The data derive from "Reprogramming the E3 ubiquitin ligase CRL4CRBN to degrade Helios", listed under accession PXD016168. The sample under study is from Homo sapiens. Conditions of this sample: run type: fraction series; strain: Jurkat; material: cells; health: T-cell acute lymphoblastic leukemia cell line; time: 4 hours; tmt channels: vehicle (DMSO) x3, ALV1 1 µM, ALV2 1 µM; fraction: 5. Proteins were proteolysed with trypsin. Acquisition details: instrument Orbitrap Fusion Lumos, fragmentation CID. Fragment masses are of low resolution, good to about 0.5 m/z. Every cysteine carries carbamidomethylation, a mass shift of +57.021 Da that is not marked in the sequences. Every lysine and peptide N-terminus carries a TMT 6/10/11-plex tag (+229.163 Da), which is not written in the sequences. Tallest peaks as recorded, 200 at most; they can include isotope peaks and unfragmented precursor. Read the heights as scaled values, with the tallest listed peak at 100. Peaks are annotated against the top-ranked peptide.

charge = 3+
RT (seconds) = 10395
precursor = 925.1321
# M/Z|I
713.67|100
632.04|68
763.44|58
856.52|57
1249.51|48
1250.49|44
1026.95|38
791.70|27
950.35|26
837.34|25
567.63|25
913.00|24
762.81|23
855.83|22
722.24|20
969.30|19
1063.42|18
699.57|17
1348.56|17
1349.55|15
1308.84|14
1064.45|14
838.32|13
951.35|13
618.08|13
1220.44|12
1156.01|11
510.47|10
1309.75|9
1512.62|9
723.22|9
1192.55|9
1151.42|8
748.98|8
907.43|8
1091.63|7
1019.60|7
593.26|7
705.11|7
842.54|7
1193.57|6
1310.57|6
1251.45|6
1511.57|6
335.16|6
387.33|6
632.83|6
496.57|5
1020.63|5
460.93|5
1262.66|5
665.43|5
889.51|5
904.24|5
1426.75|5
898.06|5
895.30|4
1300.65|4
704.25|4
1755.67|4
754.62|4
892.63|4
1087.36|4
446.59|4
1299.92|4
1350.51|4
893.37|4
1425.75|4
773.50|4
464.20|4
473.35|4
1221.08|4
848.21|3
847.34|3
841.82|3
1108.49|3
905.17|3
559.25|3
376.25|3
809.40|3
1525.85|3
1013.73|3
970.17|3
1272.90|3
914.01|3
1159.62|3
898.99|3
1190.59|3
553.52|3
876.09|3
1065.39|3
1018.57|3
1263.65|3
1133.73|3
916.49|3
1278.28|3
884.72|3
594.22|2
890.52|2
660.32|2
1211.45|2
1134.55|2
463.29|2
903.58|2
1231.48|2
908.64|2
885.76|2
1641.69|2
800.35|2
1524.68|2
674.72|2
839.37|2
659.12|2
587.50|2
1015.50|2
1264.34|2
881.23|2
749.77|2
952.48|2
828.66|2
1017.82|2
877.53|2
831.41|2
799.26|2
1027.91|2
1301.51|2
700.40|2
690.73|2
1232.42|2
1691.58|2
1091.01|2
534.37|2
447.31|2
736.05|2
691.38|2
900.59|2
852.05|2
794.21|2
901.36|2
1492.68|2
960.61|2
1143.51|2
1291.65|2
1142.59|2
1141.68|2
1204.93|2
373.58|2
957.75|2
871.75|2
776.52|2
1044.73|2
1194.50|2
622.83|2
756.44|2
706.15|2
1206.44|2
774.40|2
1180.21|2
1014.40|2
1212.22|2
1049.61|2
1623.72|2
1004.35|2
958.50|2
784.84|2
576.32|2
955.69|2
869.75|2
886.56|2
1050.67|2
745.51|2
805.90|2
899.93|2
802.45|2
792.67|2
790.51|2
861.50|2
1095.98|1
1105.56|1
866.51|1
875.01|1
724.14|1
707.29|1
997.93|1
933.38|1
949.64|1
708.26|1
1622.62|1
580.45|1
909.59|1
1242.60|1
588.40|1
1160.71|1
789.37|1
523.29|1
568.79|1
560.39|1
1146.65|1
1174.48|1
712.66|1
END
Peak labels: y_2 (335.16), y_3 (464.20), b_5 2+ (510.47), b_6 2+ (567.63), y_4 (593.26), y_4 isotope (594.22), b_7 2+ (632.04), y_11 2+ (674.72), y_5-H2O (704.25), b_8 2+ (713.67), y_5 (722.24), y_5 isotope (723.22), b_9 2+ (762.81), b_3 (773.50), b_3 isotope (774.40), b_10 2+ (791.70), y_6 (837.34), y_6 isotope (838.32), b_11 2+ (855.83), b_12 2+ (913.00), y_7 (950.35), y_7 isotope (951.35), b_13 2+ (969.30), b_5 (1019.60), b_5 isotope (1020.63), b_14 2+ (1026.95), y_8 (1063.42), y_8 isotope (1064.45), b_6 (1133.73), b_16 2+ (1156.01), y_9 (1192.55), y_9 isotope (1193.57), b_17 2+ (1220.44), y_10 (1249.51), y_10 isotope (1250.49), b_7 (1262.66), b_7 isotope (1263.65), y_11 (1348.56), y_11 isotope (1349.55), b_8 (1425.75), y_12 (1511.57)
Candidate sequences:
1. KGEFVNEYVGELIDEEECR (very strong)
Formula: C115[13C]8H191N27[15N]2O41S; Intensity explained: 56%; Backbone bonds with an ion: 14 of 18; Measured neutral mass: 2772.374 Da; Order taken from the database: K1-E3, F4-V5, C18-R19